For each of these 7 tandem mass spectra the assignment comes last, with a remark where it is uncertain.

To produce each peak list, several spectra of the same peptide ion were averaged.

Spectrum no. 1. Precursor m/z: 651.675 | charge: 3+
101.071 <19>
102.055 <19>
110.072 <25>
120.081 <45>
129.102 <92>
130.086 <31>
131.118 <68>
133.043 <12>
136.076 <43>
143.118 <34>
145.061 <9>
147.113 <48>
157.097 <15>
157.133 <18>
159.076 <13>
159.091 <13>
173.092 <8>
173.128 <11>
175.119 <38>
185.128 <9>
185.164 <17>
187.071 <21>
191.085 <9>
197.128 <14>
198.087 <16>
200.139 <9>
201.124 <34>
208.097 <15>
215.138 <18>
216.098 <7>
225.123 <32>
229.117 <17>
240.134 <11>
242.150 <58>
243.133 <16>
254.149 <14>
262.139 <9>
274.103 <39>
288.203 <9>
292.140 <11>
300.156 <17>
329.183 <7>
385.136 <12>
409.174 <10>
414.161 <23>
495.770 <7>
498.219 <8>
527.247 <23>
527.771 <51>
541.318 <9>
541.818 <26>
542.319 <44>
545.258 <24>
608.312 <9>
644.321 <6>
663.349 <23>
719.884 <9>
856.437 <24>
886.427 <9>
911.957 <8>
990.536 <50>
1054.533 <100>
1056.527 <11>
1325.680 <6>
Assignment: IQSGELSAIPH[+57.0215]QLIM[+15.9949]DK
Conf.: high
Modified residues: carbamidomethylation on H11 and oxidation on M15; Calculated monoisotopic mass: 1952.0037 Da; Share of listed intensity explained: 47%; Protein: D-tagatose-1,6-bisphosphate aldolase subunit GatZ (gatZ, P0C8J8); Order taken from the database: I1-Q2, G4-E5, S7-I9, P10-I14
Ions assigned: 147.113 y1, 262.139 y2, 409.174 y3, 1054.533 y8, 527.771 y8^2+, 1325.680 y11, 663.349 y11^2+, 719.884 y12^2+, 856.437 y15^2+, 242.150 b2, 329.183 b3, 129.102 y1-18, 130.086 y1-17, 990.536 y8-64, 495.770 y8-64^2+, 911.957 y16-17^2+, 225.123 b2-17, 498.219 b5-17, 274.103 internal SGE, 300.156 internal GEL, 101.071 Imm-Q, 102.055 Imm-E, 110.072 Imm-H

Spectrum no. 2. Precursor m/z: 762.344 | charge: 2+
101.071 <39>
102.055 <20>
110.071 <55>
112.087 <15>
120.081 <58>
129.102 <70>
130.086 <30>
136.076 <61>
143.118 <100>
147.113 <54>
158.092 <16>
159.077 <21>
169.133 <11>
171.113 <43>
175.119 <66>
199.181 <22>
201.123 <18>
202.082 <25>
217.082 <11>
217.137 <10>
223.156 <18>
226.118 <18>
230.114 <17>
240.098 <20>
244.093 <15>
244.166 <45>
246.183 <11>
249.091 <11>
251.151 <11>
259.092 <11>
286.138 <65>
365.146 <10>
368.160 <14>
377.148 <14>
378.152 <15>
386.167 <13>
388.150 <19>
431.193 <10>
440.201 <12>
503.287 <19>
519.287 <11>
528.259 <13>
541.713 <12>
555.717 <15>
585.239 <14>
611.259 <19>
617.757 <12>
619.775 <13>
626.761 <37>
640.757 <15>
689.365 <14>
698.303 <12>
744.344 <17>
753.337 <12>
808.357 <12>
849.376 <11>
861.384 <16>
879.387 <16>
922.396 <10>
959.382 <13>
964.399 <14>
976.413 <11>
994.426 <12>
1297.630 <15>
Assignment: GIDMLDAPVSGGEPK plus a potassium ion in place of a proton (+37.956 Da), site not determined
Conf.: high
Protein: 2-hydroxy-3-oxopropionate reductase (garR, P0ABQ2)
Ions assigned: 147.113 y1, 244.166 y2, 808.357 y8, 879.387 y9, 440.201 y9^2+, 994.426 y10, 619.775 y12^2+, 171.113 b2, 286.138 b3, 129.102 y1-18, 130.086 y1-17, 861.384 y9-18, 431.193 y9-18^2+, 976.413 y10-18, 611.259 y12-17^2+, 698.303 b7-18, 143.118 a2, 753.337 parent-18^2+, 202.082 internal SGG

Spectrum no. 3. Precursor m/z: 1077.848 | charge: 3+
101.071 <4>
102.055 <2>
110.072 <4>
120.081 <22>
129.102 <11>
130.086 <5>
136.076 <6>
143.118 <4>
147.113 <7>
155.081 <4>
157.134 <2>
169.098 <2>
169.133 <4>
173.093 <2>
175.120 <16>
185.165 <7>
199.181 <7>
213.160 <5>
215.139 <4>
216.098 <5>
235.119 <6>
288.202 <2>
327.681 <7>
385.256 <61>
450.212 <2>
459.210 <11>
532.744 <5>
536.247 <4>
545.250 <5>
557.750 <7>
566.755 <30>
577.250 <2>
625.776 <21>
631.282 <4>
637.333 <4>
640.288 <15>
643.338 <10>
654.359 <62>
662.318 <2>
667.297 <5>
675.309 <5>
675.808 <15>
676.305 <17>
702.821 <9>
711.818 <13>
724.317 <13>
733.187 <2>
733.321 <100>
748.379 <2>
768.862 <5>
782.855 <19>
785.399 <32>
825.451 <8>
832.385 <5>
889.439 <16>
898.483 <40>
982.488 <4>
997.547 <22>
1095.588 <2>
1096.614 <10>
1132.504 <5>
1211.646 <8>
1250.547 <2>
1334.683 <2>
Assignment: KDKMM[+15.9949]ATPHINAEM[+15.9949]GDFADVVLMPGDPLR
Conf.: very low
Other candidates: KDKM[+15.9949]MATPHINAEM[+15.9949]GDFADVVLMPGDPLR (very low); KDKM[+15.9949]M[+15.9949]ATPHINAEMGDFADVVLMPGDPLR (very low)
Ions assigned (best match): 175.120 y1, 288.202 y2, 385.256 y3, 654.359 y6, 327.681 y6^2+, 785.399 y7, 898.483 y8, 997.547 y9, 1096.614 y10, 1211.646 y11, 637.333 y6-17, 155.081 internal PG, 173.093 internal AT, 185.165 internal VL-28, 213.160 internal VL, 235.119 internal PH, 662.318 internal PHINAE, 102.055 Imm-E, 110.072 Imm-H, 120.081 Imm-F

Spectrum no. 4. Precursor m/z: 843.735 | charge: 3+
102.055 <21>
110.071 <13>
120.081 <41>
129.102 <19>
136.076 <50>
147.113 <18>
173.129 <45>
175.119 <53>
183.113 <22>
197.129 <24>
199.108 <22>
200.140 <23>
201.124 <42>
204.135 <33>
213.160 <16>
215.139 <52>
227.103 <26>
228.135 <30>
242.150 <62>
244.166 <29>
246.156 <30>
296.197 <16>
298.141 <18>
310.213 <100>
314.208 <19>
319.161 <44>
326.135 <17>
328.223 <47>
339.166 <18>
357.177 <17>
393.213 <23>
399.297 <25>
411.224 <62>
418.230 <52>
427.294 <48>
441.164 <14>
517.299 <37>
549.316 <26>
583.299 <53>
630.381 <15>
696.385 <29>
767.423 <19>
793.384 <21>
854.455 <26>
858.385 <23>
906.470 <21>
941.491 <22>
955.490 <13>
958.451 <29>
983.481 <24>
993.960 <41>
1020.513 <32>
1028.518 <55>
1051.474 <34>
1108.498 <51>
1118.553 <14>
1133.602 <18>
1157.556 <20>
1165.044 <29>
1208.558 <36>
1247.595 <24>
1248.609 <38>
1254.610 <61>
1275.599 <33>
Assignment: LSLNDASLFYEPESSSALGFGFR with a sodium ion in place of a proton (+21.982 Da); the site is not settled
Conf.: high
Protein: Elongation factor 4 (lepA, P60785)
Ions assigned: 175.119 y1, 583.299 y5, 696.385 y6, 767.423 y7, 854.455 y8, 941.491 y9, 1028.518 y10, 1157.556 y11, 1254.610 y12, 858.385 y15^2+, 958.451 y17^2+, 993.960 y18^2+, 1051.474 y19^2+, 1108.498 y20^2+, 1165.044 y21^2+, 1208.558 y22^2+, 201.124 b2, 314.208 b3, 1275.599 b11, 183.113 b2-18, 296.197 b3-18, 411.224 b4-17, 173.129 a2, 1247.595 a11, 199.108 internal PE-28, 200.140 internal LN-28, 227.103 internal PE, 228.135 internal LN, 242.150 internal ALG, 102.055 Imm-E, 120.081 Imm-F, 136.076 Imm-Y

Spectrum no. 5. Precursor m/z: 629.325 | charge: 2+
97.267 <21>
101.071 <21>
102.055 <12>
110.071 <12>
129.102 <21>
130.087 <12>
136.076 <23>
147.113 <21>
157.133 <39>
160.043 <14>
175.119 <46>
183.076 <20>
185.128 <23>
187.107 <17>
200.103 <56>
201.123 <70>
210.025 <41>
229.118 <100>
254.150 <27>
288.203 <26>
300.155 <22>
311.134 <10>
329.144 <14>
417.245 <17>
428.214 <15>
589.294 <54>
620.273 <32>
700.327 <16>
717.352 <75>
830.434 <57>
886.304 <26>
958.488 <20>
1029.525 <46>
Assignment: VQ[+0.9840]AQIQGDEIR
Conf.: high
Modified residues: deamidation on Q2; Calculated monoisotopic mass: 1256.6361 Da; Share of listed intensity explained: 65%; Protein: Nucleotide-binding protein YajQ (yajQ, P0A8E7); Order taken from the database: V1-Q2, G7-D8
Ions assigned: 175.119 y1, 288.203 y2, 417.245 y3, 589.294 y5, 717.352 y6, 830.434 y7, 958.488 y8, 1029.525 y9, 229.118 b2, 300.155 b3, 428.214 b4, 700.327 y6-17, 201.123 a2, 200.103 internal AQ, 329.144 internal Q[+0.9840]AQ, 101.071 Imm-Q, 102.055 Imm-E

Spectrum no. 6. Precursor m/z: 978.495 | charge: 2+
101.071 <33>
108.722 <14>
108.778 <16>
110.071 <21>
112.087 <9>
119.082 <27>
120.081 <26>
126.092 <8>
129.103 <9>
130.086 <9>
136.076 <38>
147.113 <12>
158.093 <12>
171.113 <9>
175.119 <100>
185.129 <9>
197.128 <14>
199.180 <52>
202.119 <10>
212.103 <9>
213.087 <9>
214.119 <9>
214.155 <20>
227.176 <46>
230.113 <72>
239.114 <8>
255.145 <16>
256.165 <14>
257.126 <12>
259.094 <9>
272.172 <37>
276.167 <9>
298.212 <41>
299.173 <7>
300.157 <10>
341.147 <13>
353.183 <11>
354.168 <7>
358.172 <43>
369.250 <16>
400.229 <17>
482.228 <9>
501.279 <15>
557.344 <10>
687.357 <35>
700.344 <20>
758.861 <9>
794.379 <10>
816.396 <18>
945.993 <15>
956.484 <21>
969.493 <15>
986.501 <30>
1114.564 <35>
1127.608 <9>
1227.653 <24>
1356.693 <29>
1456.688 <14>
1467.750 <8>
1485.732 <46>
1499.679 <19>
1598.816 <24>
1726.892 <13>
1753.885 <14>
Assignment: TQQIEELQK[+42.0106]EWTQPR
Conf.: high
Modified residues: acetylation on K9; Calculated monoisotopic mass: 1954.9749 Da; Share of listed intensity explained: 54%; Protein: Isocitrate lyase (aceA, P0A9G6); Order taken from the database: T1-Q2
Ions assigned: 175.119 y1, 272.172 y2, 400.229 y3, 501.279 y4, 687.357 y5, 816.396 y6, 986.501 y7, 1114.564 y8, 1227.653 y9, 1356.693 y10, 1485.732 y11, 1598.816 y12, 1726.892 y13, 230.113 b2, 358.172 b3, 158.093 y1-17, 255.145 y2-17, 212.103 b2-18, 213.087 b2-17, 341.147 b3-17, 202.119 a2, 969.493 parent-18^2+, 257.126 internal QQ, 259.094 internal EE, 299.173 internal QK[+42.0106], 300.157 internal K[+42.0106]E, 101.071 Imm-Q, 112.087 Imm-R-17, 126.092 Imm-K(ac)-17

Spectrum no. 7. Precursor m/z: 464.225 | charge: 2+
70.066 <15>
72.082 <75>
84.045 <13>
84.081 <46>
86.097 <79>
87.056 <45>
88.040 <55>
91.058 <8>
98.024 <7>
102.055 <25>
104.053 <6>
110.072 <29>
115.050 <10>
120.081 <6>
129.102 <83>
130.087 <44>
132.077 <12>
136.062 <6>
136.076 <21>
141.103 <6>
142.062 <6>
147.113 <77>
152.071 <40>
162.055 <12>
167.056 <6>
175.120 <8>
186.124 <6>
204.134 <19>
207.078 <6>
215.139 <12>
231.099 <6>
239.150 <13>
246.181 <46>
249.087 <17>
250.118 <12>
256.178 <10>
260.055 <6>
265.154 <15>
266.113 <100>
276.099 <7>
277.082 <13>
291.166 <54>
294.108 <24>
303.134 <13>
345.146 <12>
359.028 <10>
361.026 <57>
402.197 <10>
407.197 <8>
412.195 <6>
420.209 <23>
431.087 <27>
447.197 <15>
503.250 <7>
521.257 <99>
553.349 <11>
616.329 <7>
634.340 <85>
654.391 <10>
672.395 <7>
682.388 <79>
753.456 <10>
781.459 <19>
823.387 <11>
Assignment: NY[+15.9949]ITESGK
Conf.: high
Modified residues: oxidation on Y2; Calculated monoisotopic mass: 926.4345 Da; Share of listed intensity explained: 56%; Protein: Small ribosomal subunit protein bS18 (rpsR, P0A7T7); Order taken from the database: N1-Y2
Ions assigned: 147.113 y1, 204.134 y2, 291.166 y3, 420.209 y4, 521.257 y5, 634.340 y6, 294.108 b2, 407.197 b3, 129.102 y1-18, 130.087 y1-17, 186.124 y2-18, 402.197 y4-18, 503.250 y5-18, 616.329 y6-18, 276.099 b2-18, 277.082 b2-17, 87.056 a1, 266.113 a2, 215.139 internal IT, 231.099 internal TE, 84.045 Imm-E-18, 84.081 Imm-K-17, 86.097 Imm-L/I, 102.055 Imm-E, 136.076 Imm-Y

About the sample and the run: The biological material was derived from Escherichia coli. MS2 fragmentation method: HCD.